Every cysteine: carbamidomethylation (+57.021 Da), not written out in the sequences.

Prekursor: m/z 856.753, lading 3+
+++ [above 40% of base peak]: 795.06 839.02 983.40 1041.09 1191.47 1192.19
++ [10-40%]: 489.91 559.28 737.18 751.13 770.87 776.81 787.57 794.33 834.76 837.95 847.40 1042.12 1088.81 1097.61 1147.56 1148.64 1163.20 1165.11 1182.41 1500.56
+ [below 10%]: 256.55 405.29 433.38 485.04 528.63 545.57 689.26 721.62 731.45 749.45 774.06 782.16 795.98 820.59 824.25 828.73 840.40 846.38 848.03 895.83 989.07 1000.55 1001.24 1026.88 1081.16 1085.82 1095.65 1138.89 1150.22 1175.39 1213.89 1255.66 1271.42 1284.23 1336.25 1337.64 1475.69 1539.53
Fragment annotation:
| m/z | ion |
|---|---|
| 737.18 | y6 |
| 1175.39 | y10 |
| 1475.69 | y13 |
| 983.40 | y17²⁺ |
| 1041.09 | y18²⁺ |
| 1097.61 | y19²⁺ |
| 1147.56 | y20²⁺ |
| 1191.47 | y21²⁺ |
| 795.06 | y21³⁺ |
| 1163.20 | b21²⁺ |
| 820.59 | y7-H2O |
| 1000.55 | b18-H2O²⁺ |
| 1088.81 | y19-H2O²⁺ or y9 |
Rank 1: SVSTIDFEDVKDGSSYTWAVHPK - confident, 99%
Modifications: none
Elemental formula: C115H170N28O39
Intensity explained: 41%
Bond coverage: 9 of 22
Species: Trichococcus patagoniensis
Order not fixed by the main ion series: S1-V2, F7-V10, K11-G13, S14-T17, W18-H21, P22-K23

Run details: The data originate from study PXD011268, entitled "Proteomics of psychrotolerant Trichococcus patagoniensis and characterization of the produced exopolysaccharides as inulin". Source species: Trichococcus patagoniensis. The sample: strain: DSM 18806T; material: cells; treatment: growth at 0 °C; extract: French press lysate, in-gel tryptic digest; fraction: gel slice b. The protease here was trypsin. The mass spectrometer used was LTQ Orbitrap, with CID as the fragmentation method. Low-resolution MS/MS; allow 0.5 m/z on fragment masses.